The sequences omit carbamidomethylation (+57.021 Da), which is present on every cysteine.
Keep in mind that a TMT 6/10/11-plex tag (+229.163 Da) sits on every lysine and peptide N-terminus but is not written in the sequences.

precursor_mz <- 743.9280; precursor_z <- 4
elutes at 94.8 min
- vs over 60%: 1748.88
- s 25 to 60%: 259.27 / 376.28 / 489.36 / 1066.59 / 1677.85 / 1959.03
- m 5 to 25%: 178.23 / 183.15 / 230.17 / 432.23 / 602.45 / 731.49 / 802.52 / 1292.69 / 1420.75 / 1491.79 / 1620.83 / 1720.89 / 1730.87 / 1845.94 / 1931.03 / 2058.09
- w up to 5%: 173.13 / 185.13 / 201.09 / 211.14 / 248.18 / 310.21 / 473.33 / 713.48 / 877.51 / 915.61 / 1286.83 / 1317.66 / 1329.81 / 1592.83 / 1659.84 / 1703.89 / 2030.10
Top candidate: SN(+0.98)NYKPEQAEGAPLVIAEILK, probability 95%
Modifications: deamidation on N2; Molecular formula: C126[13C]12H225N28[15N]3O40; Mass error: -0.3 ppm; Intensity explained: 90%; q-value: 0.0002; Protein match: Uncharacterized protein YpgR (ypgR, P54169); Species: Bacillus subtilis; Neutral mass: 2971.683 Da; Order not fixed by the main ion series: S1-N2, N3-K5, P6-E7
Marked peaks: y1 at 376.28, y2 at 489.36, y3 at 602.45, y4 at 731.49, y5 at 802.52, y6 at 915.61, b2 at 432.23, b5 at 1066.59, b7 at 1292.69, b8 at 1420.75, b9 at 1491.79, b10 at 1620.83, b11 at 1677.85, b12 at 1748.88, b13 at 1845.94, b14 at 1959.03, b15 at 2058.09, y4-H2O at 713.48, b11-H2O at 1659.84, b12-H2O at 1730.87, a10 at 1592.83, a12 at 1720.89, a14 at 1931.03, a15 at 2030.10, int. PL-CO at 183.15, int. IA at 185.13, int. AE at 201.09, int. PL at 211.14, int. PLV at 310.21, tag ion at 230.17

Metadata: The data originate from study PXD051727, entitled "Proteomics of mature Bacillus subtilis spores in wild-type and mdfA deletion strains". The sample under study is from Bacillus subtilis PY79. The peptides result from digestion with trypsin. Acquisition was done on Orbitrap Fusion.